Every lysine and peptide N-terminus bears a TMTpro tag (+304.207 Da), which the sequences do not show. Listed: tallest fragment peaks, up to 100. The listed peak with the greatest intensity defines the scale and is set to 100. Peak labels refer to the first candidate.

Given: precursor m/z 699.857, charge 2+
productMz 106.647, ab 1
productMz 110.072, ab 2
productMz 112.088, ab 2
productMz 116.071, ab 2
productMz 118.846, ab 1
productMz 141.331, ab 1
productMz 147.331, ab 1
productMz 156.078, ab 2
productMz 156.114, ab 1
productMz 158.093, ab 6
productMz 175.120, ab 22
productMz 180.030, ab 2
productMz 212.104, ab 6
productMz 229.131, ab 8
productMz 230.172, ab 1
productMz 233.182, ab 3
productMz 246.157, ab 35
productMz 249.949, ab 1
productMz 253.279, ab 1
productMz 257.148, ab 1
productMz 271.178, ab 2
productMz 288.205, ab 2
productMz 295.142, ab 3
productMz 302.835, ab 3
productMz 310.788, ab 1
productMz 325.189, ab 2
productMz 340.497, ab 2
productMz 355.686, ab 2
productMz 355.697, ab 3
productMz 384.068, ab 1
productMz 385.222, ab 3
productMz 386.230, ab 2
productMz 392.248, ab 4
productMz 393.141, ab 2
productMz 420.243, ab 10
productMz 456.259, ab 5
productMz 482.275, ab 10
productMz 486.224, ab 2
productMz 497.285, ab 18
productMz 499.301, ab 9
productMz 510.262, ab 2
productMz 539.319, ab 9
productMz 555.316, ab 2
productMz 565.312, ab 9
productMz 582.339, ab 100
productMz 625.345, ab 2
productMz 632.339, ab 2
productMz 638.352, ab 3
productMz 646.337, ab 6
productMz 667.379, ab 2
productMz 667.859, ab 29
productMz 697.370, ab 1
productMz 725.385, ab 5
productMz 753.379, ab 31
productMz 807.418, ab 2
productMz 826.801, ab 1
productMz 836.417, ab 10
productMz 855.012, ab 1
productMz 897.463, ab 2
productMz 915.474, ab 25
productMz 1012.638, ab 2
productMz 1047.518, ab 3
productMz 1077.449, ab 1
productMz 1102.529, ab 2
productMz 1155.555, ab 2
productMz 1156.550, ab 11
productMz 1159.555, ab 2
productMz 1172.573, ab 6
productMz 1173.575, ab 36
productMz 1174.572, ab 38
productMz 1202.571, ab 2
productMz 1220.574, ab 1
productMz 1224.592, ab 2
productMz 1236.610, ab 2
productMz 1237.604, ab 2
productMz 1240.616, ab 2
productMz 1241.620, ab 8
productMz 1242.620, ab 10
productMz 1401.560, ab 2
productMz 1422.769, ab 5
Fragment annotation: y(1) +R at 175.120, y(2) +L at 288.205, y(4) +PN at 499.301, y(5) +M(+15.99) at 646.337, b(1) +D at 420.243, b(3) +FA at 638.352, b(4) +D at 753.379, b(8) at 1224.592, y(1)-NH3 at 158.093, y(2)-NH3 at 271.178, y(3)-NH3 at 385.222, y(4)-NH3 at 482.275, y(5)-CH4SO at 582.339, y(6)-CH4SO at 697.370, y(8)-CH4SO at 915.474, b(5)-CH4SO at 836.417, b(7)-CH4SO at 1047.518, a(1) at 392.248, a(2) at 539.319, a(4) at 725.385, p-CH4SO(2+) at 667.859, PNL internal at 325.189, imm. R-NH3 at 112.088
Sequences that fit:
- DFADM(+15.99)PNLR - confident
Elemental formula: C54[13C]7H96N14[15N]2O19S
Calculated monoisotopic mass: 1397.6934 Da
Bonds covered: 6 of 8
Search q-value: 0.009
Protein match: Mimecan (Ogn, Q62000)
Measured neutral mass: 1397.699 Da
Stretches of unproven order: F2-A3, P6-N7

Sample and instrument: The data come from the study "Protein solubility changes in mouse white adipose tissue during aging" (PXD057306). This sample is of Mus musculus origin. Cleaved with trypsin. Note that the data were acquired on Q Exactive HF with HCD fragmentation.